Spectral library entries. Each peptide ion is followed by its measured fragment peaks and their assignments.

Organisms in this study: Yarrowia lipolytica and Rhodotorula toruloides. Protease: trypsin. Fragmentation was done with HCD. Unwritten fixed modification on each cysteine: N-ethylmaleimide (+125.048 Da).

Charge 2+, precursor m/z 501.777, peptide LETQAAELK
760.419  1.00 y7
215.138  0.51 a2
243.133  0.40 b2
531.313  0.26 y5
889.461  0.25 y8
492.771  0.21 prec-H2O^2
659.371  0.14 y6
260.196  0.12 y2
871.450  0.11 y8-H2O
460.276  0.10 y4
380.713  0.08 y7^2
147.112  0.07 y1
642.345  0.06 y6-NH3
230.112  0.06 int. TQ
389.239  0.06 y3
473.263  0.05
427.223  0.05
371.707  0.04 y7-H2O^2
483.765  0.04
725.348  0.04 b7-H2O
282.155  0.03
341.673  0.03
372.194  0.03
344.181  0.03 b3
602.312  0.03
129.101  0.03 y1-H2O
614.315  0.03 b6
371.228  0.03 y3-H2O
611.318  0.03
418.711  0.03
301.150  0.03 int. TQA
610.818  0.03
197.127  0.02
265.128  0.02
484.257  0.02
272.123  0.02 int. AAE
483.221  0.02
130.085  0.02 y1-NH3
596.304  0.02 b6-H2O
742.408  0.02 y7-H2O
212.102  0.02 int. TQ-H2O
323.135  0.02
436.227  0.02 y8-H2O^2
853.446  0.02
169.133  0.02
641.362  0.02 y6-H2O
110.070  0.02
326.170  0.01 b3-H2O
341.145  0.01
743.367  0.01
195.075  0.01
442.247  0.01
119.081  0.01
385.207  0.01 int. AAEL
412.182  0.01
416.683  0.01
321.184  0.01 y6-H2O^2
454.229  0.01 b4-H2O
330.189  0.01 y6^2
213.086  0.01
543.278  0.01 b5
152.106  0.01
383.156  0.01
Estimated probability: 99%

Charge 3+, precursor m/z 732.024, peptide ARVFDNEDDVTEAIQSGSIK
1062.453  1.00 b9
1033.556  0.54 y10
803.462  0.50 y8
619.342  0.42 y6
932.509  0.41 y9
1161.521  0.39 b10
491.282  0.19 y5
622.781  0.16 b11-H2O^2
178.322  0.14
631.792  0.14 b11^2
472.243  0.14
947.425  0.13 b8
589.312  0.13 b5
231.097  0.13 int. TE
531.728  0.12 b9^2
147.112  0.12 y1
602.319  0.10 y6-NH3
687.300  0.10 b12-H2O^2
703.359  0.09 b6
302.132  0.09
718.367  0.09
1462.635  0.08 b13
359.157  0.08
696.307  0.08 b12^2
1262.575  0.08 b11
474.281  0.07 b4
347.229  0.07 y3
1244.566  0.07 b11-H2O
1143.508  0.07 b10-H2O
120.080  0.06 Imm-F
187.107  0.06
404.251  0.06 y4
614.286  0.06
383.066  0.06
713.369  0.06
875.435  0.06
229.118  0.05
260.198  0.05 y2
185.090  0.05
536.302  0.05
315.662  0.05
360.628  0.05
299.173  0.05
116.629  0.04
Estimated probability: 99%

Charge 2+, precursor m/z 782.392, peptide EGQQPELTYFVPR
1121.598  1.00 y9
857.439  0.44
950.471  0.37
1014.991  0.31
297.118  0.19 b3-H2O
272.171  0.15 y2
298.117  0.12
315.129  0.08 b3
673.863  0.08
1249.660  0.08 y10
895.502  0.07 y7
616.327  0.07 y10-H2O^2
425.179  0.07 b4-H2O
1047.471  0.07
681.371  0.07 y5
443.187  0.06 b4
921.958  0.06
314.146  0.06 int. GQQ
332.155  0.06
755.394  0.05
270.123  0.05
178.320  0.05
288.134  0.05
561.304  0.05 y9^2
240.097  0.04
1005.988  0.04
518.306  0.04 y4
408.151  0.04
371.239  0.04 y3
223.107  0.04
130.064  0.04
1024.543  0.03 y8
1232.623  0.03 y10-NH3
996.040  0.03
484.183  0.03
175.118  0.03 y1
917.382  0.03
1110.091  0.03
246.156  0.03
1121.891  0.03
257.123  0.02 int. QQ
316.126  0.02
124.628  0.02
227.101  0.02 int. PE
124.619  0.02
186.086  0.02 int. GQ
427.161  0.02
187.087  0.02
157.060  0.02
795.466  0.02
169.060  0.02 b2-H2O
945.518  0.02
973.943  0.02
698.657  0.02
620.302  0.02
269.126  0.02
671.831  0.02
1154.139  0.02
818.401  0.02
129.065  0.02
1292.619  0.02 b11
613.217  0.02
680.856  0.02
120.080  0.02 Imm-F
905.433  0.01
445.162  0.01
251.103  0.01
342.144  0.01
174.550  0.01
244.163  0.01
333.554  0.01
132.081  0.01
136.075  0.01 Imm-Y
857.288  0.01
156.404  0.01
129.715  0.01
Estimated probability: 99%

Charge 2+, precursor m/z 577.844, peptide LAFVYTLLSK
724.424  1.00 y6
970.558  0.91 y8
823.492  0.49 y7
185.128  0.39 b2
157.133  0.36 a2
120.080  0.36 Imm-F
219.149  0.31 int. FV-CO
1041.596  0.30 y9
332.197  0.23 b3
561.361  0.16 y5
247.144  0.14 int. FV
347.229  0.08 y3
287.176  0.08
234.145  0.08 y2
485.784  0.07 y8^2
403.271  0.07 a4
460.314  0.06 y4
178.326  0.05
431.264  0.04 b4
360.192  0.04 int. YTL-H2O
824.483  0.04
219.112  0.03 int. AF
136.075  0.03 Imm-Y
706.415  0.03 y6-H2O
624.338  0.03
147.113  0.03 y1
606.328  0.03
378.203  0.02 int. YTL
191.118  0.02 int. AF-CO
526.298  0.02
737.419  0.02
318.182  0.02 int. AFV
178.307  0.02
491.288  0.02 int. YTLL
952.551  0.02 y8-H2O
157.119  0.02
463.294  0.02
364.186  0.02 int. VYT
823.672  0.02
476.777  0.02 y8-H2O^2
695.377  0.02 b6
719.405  0.01
459.262  0.01
590.354  0.01
410.205  0.01 int. FVY
511.258  0.01 int. FVYT
129.102  0.01 y1-H2O
493.241  0.01
790.445  0.01 b7-H2O
596.340  0.01
715.443  0.01
823.310  0.01
247.113  0.01
346.173  0.01 int. VYT-H2O
265.119  0.01 int. YT
120.091  0.01
Estimated probability: 99%